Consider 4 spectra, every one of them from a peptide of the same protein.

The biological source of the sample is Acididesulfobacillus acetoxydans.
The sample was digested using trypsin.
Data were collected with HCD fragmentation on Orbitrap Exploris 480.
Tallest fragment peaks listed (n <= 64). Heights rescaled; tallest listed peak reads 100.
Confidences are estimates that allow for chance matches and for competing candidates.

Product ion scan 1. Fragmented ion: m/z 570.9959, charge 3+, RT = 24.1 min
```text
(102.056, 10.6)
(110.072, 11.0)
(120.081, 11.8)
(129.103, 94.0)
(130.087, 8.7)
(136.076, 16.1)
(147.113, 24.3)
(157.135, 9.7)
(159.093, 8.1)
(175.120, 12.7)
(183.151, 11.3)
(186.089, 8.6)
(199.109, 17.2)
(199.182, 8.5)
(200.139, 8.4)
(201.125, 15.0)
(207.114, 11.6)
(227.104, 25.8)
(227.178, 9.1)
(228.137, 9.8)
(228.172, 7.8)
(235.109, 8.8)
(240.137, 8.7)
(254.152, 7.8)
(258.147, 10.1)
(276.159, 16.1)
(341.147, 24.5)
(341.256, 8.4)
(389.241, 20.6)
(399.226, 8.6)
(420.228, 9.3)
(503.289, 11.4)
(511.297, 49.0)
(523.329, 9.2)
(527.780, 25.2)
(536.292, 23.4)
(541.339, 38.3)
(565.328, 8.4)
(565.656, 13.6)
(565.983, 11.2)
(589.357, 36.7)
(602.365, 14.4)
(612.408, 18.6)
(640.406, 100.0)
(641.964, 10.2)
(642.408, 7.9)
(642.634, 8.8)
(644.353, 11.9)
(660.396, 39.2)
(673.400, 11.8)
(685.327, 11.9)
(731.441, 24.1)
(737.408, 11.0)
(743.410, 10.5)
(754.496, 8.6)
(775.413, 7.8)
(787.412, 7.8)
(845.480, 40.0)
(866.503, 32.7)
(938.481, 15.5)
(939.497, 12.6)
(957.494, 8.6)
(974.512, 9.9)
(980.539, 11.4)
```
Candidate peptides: {"KLLADVPENAATVIEK": "99%"}
Assigned peaks:
640.41,b(6)
129.10,y(1)-H2O
845.48,y(8)
660.40,y(6)
541.34,b(5)
589.36,y(5)
866.50,b(8)
227.10,internal PE
527.78,y(10)-NH3++
341.15,internal PEN
147.11,y(1)
731.44,y(7)
536.29,y(10)++
389.24,y(3)
612.41,a(6)
199.11,internal PE-CO
276.16,y(2)
201.13,internal TV
980.54,b(9)
102.06,E immonium
258.15,y(2)-H2O
974.51,y(9)
523.33,b(5)-H2O
227.18,internal LL
130.09,y(1)-NH3
957.49,y(9)-NH3
399.23,internal LADV
186.09,internal NA
199.18,internal LL-CO
565.33,precursor-NH3+++

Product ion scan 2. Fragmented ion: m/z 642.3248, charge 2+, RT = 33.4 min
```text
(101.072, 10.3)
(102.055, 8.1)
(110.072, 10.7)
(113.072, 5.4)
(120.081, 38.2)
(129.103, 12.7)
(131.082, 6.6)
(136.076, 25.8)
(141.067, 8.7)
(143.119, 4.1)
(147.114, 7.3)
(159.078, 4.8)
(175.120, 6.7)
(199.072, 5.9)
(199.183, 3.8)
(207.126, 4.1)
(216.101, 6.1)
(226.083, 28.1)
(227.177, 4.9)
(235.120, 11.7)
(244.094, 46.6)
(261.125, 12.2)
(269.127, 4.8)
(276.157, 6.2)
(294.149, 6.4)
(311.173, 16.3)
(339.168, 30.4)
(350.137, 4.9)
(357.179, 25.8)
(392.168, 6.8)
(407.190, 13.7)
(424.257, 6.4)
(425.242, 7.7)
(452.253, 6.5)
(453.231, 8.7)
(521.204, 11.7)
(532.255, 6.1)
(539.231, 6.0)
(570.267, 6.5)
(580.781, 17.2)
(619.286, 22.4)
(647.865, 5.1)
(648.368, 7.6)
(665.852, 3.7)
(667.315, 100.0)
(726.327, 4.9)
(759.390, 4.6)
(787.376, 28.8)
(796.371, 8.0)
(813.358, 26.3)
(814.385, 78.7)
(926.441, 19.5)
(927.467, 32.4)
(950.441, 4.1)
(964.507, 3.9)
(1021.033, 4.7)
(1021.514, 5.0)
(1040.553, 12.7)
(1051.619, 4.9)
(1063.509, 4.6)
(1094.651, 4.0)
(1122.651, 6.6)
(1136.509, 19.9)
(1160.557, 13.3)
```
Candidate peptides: {"ENLLFPYMEK": "99%"}
Assigned peaks:
667.32,y(5)
814.39,y(6)
244.09,b(2)
120.08,F immonium
927.47,y(7)
339.17,b(3)-H2O
226.08,b(2)-H2O
357.18,b(3)
136.08,Y immonium
129.10,y(1)-H2O
1040.55,y(8)
261.13,internal PY
102.06,a(1)
796.37,y(6)-H2O
147.11,y(1)
392.17,internal PYM
570.27,y(4)
452.25,b(4)-H2O
276.16,y(2)
216.10,a(2)
539.23,internal FPYM
227.18,internal LL
199.18,internal LL-CO
Probably co-isolated: GTQAAVLVDRFHIPHISTGDMFR (4+, m/z 642.84): b(2) 159.08, y(1) 175.12, y(3) 453.23, y(6) 726.33, y(7) 813.36, y(8) 926.44, y(9) 1063.51, y(10) 1160.56

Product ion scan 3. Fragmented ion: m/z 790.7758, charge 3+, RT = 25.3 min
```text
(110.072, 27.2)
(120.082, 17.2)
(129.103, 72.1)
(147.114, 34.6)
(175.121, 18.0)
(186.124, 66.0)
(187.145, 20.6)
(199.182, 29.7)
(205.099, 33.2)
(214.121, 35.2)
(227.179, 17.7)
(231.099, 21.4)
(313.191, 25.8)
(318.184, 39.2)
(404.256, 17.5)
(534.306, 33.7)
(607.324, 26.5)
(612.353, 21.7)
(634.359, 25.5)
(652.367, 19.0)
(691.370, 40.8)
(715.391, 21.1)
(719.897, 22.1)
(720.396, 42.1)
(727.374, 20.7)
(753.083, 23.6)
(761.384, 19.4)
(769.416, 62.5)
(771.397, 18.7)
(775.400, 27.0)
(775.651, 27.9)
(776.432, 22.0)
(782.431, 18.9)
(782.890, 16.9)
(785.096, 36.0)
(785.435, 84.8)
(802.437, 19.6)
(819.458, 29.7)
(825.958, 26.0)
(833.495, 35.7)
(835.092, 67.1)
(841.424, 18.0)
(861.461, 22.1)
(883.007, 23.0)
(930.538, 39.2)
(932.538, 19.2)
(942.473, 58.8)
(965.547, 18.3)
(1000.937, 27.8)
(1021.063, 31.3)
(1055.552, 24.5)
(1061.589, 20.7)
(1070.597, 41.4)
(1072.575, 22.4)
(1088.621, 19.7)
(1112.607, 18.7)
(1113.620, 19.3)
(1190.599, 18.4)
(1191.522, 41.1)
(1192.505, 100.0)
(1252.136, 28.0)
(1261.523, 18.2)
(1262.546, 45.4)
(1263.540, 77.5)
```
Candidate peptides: {"LLNEHILPHLEELKTADSVAK": "99%"}
Assigned peaks:
785.44,precursor-NH3+++ 13C
129.10,y(1)-H2O
769.42,y(14)++
720.40,b(6)
691.37,y(7)
930.54,b(8)
785.10,precursor-NH3+++
833.50,b(7)
147.11,y(1)
534.31,b(9)++
199.18,a(2)
819.46,y(8)
110.07,H immonium
607.32,b(5)
825.96,y(15)++
753.08,y(20)+++
1072.58,y(19)++
719.90,b(12)++
776.43,b(13)++
715.39,y(19)+++
1061.59,y(10)
802.44,y(8)-NH3
932.54,y(9)
652.37,y(12)++
1112.61,b(20)++
227.18,b(2)
404.26,y(4)

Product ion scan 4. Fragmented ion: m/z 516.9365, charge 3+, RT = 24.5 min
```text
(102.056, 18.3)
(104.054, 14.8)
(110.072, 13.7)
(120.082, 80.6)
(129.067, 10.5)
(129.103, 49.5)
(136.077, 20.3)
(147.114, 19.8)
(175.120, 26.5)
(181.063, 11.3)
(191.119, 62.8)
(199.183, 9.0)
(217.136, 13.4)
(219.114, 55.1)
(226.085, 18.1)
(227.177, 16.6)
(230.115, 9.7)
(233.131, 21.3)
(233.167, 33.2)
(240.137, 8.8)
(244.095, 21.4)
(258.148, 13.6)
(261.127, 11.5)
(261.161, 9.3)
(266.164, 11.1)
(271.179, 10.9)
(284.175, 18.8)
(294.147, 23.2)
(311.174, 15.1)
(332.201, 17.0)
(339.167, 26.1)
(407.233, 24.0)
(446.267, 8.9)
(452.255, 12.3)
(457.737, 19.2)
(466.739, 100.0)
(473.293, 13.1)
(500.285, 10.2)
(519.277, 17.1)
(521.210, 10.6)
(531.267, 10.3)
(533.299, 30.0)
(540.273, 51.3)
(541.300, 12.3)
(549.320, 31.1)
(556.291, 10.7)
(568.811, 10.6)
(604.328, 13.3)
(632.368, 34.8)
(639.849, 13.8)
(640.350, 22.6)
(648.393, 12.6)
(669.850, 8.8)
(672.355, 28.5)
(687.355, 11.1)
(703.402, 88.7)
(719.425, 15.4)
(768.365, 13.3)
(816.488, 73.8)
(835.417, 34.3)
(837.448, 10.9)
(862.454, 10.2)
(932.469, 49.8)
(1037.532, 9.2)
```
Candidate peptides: {"ENLLFPYMEKHK": "99%"}
Assigned peaks:
466.74,y(7)++
120.08,F immonium
540.27,y(8)++
932.47,y(7)
129.10,y(1)-H2O
835.42,y(6)
672.36,y(5)
339.17,b(3)-H2O
244.10,b(2)
136.08,Y immonium
147.11,y(1)
457.74,y(7)-H2O++
284.18,y(2)
102.06,a(1)
226.09,b(2)-H2O
104.05,M immonium
110.07,H immonium
452.26,b(4)-H2O
266.16,y(2)-H2O
521.21,internal PYME
531.27,y(8)-H2O++
Probably co-isolated: AFLAVSGIEK (2+, m/z 517.80): b(2) 219.11, b(3) 332.20, y(4) 446.27, y(5) 533.30, y(6) 632.37, y(7) 703.40, y(8) 816.49

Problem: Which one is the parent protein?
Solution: Hemerythrin HHE cation binding domain protein (DEACI_0744, A0A8S0WLN5).

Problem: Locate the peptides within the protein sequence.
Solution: LLNEHILPHLEELKTADSVAK (109-129), ENLLFPYMEK (151-160), ENLLFPYMEKHK (151-162), KLLADVPENAATVIEK (186-201).

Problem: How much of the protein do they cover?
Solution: A total of 49 of 410 residues (12%).